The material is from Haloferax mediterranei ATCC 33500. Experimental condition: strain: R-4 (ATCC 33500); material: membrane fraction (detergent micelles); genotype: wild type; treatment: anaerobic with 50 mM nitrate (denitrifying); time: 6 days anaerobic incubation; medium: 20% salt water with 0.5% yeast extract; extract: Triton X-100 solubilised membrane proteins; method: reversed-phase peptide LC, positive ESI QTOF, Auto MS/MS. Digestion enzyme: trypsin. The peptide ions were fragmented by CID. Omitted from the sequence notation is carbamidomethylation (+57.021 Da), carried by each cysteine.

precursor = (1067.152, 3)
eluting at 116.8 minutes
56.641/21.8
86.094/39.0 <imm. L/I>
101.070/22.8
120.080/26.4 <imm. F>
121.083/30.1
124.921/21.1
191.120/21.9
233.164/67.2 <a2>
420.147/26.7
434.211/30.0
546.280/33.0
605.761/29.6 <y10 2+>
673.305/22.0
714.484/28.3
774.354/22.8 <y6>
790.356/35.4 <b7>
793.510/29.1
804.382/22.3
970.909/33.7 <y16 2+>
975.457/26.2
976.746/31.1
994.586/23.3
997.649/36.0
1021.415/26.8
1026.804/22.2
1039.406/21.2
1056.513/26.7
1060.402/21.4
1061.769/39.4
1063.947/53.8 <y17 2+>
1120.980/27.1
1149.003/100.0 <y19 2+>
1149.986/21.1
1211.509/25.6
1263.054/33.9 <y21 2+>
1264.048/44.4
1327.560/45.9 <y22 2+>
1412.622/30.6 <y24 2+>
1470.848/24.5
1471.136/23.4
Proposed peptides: {"LFDGLEDLGLWDECNVLFSSDHGEEFR": "fairly high, 90%"}
Theoretical neutral mass: 3198.4240 Da; Explained intensity: 41%; Cleavages seen: 9 of 26; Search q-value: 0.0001; Protein's organism: Haloferax mediterranei; Neutral mass: 3198.434 Da; Order taken from the database: L1-D3, G4-L5, G9-L10, D12-L17, F18-D21, H22-R27